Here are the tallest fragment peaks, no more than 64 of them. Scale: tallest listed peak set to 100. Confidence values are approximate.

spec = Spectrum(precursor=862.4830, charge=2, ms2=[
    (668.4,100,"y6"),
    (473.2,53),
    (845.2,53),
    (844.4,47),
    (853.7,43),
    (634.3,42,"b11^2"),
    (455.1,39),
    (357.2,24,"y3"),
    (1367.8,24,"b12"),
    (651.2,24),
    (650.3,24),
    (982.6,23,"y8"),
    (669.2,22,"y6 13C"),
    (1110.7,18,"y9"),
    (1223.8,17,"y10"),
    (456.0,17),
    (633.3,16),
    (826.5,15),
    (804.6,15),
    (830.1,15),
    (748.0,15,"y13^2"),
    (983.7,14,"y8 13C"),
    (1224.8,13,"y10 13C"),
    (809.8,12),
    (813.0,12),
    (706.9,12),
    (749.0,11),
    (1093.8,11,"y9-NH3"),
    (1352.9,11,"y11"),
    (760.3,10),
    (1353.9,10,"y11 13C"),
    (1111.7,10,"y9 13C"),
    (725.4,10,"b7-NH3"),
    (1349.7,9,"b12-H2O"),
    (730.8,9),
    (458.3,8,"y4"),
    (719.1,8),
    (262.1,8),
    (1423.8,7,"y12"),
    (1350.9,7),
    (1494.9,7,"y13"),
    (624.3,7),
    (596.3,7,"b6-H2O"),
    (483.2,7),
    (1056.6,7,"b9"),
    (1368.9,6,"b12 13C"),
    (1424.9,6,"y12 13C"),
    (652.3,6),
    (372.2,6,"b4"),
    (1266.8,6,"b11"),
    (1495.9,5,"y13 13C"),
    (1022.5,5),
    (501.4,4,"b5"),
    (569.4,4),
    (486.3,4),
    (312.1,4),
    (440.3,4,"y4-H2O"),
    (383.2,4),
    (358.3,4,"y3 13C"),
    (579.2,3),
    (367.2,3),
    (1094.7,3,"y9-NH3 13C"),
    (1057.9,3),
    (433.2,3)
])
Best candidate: TQAAELQEK[+57.0215]PLTPLK
Probability correct: 0.65
Runners-up: TQAAELQE[+57.0215]KPLTPLK (0.10)
The doubt is over which residue is modified.

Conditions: Taxon: Saccharomyces cerevisiae. Recorded for this sample: material: Snf2-GFP affinity purification; extract: GFP nanobody pull-down, in-gel trypsin digest. Peptides were produced with trypsin as the protease. MS/MS acquired on Orbitrap Fusion. Fragment tolerance: 0.5 m/z.